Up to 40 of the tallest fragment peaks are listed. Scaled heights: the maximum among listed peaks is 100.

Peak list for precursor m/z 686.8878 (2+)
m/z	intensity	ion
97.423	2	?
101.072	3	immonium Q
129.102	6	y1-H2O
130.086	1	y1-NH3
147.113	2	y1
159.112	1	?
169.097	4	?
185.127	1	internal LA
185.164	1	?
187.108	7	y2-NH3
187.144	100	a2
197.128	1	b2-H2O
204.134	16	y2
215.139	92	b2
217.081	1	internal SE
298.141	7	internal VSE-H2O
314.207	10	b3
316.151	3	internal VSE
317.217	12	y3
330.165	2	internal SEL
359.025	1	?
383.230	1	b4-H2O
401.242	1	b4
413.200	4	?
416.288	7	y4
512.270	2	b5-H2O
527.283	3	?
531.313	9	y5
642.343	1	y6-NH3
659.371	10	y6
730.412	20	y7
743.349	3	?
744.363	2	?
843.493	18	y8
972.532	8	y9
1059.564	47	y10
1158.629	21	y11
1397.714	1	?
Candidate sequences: {"TLVSELAQDVLGK": 0.99}
Modified residues: none; Molecular formula: C60H105N15O21; Monoisotopic mass: 1371.7609 Da; Share of listed intensity explained: 95%; Backbone bonds with an ion: 11 of 12; Measured neutral mass: 1371.761 Da

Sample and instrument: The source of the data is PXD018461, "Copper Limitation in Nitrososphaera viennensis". Sample from Nitrososphaera viennensis EN76. The peptides result from digestion with trypsin. Acquired on Q Exactive Plus. The peak lists were processed by MaxQuant, which moves fragments of known charge to their 1+ m/z.